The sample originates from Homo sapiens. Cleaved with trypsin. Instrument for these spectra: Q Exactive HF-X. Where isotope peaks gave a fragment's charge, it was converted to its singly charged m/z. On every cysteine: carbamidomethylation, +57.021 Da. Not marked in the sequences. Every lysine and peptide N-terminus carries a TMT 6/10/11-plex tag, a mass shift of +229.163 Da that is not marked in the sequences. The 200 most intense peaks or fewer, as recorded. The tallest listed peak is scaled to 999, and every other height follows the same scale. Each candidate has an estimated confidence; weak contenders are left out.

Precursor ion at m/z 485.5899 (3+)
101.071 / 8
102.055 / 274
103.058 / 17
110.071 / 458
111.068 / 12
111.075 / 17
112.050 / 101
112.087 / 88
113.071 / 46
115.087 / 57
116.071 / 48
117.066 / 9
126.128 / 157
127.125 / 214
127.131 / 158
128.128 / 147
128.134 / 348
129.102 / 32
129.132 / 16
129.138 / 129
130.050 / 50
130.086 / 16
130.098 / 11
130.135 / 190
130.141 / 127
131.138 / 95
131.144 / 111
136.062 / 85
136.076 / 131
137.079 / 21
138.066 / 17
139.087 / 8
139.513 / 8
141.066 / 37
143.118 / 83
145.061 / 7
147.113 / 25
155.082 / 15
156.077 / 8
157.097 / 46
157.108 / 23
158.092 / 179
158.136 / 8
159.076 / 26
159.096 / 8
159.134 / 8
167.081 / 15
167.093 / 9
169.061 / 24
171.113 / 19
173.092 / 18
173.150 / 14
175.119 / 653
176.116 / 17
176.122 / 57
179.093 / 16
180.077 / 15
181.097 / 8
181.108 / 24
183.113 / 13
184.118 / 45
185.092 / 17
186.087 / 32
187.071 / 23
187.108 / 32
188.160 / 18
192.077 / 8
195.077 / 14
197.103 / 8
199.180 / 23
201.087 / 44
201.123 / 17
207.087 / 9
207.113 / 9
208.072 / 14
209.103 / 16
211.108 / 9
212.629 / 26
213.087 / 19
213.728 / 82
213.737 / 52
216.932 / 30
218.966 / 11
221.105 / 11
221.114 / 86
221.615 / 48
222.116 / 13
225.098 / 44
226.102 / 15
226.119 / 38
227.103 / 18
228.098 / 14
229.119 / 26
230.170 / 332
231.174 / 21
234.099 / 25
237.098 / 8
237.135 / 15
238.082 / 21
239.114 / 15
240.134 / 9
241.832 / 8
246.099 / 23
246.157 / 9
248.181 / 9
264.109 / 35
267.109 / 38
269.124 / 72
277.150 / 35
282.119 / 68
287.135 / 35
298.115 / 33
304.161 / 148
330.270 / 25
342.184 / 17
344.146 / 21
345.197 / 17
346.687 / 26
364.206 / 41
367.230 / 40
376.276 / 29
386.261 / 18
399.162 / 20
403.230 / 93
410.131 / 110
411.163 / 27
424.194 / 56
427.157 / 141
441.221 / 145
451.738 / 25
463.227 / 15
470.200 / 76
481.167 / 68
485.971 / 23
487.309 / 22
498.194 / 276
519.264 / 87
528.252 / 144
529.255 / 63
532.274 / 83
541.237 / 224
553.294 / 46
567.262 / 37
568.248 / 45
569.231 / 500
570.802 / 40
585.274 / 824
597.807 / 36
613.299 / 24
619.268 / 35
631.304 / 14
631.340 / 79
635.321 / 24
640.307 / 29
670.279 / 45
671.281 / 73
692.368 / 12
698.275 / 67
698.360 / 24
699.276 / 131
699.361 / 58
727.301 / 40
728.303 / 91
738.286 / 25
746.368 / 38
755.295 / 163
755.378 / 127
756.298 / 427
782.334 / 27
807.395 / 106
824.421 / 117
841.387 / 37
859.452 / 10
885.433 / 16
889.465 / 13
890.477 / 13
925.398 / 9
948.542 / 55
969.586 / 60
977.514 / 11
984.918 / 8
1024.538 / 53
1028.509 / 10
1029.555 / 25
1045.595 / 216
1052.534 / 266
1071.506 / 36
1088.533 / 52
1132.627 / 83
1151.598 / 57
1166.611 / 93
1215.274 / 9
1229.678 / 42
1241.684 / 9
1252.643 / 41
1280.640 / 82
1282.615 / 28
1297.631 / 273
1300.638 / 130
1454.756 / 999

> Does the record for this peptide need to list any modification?
No.

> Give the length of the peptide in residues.
A total of 10 residues.

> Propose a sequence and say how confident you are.
HGERDVEVER 99%

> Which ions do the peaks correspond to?
mz,ion
102.055,imm(E)
103.058,imm(E) iso1
110.071,imm(H)
111.075,imm(H) iso1
112.087,imm(R-NH3)
126.128,reporter
127.125,reporter
127.131,reporter
128.128,reporter
128.134,reporter
129.132,reporter
129.138,reporter
130.135,reporter
130.141,reporter
131.138,reporter
131.144,reporter
157.108,y1-H2O
158.092,y1-NH3
159.096,y1-NH3 iso1
175.119,y1
176.122,y1 iso1
184.118,b1++
212.629,b2++
230.170,intact tag
231.174,intact tag iso1
277.150,b3++
287.135,y2-NH3
304.161,y2
344.146,int DVE
346.687,b4-NH3++
367.230,b1
403.230,y3
451.738,y7++
532.274,y4
553.294,b3
631.340,y5
692.368,b4-NH3
746.368,y6
807.395,b5-NH3
824.421,b5
1024.538,a7
1052.534,b7
1071.506,y9-NH3
1088.533,y9
1151.598,b8
1252.643,a9
1280.640,b9
1454.756,precursor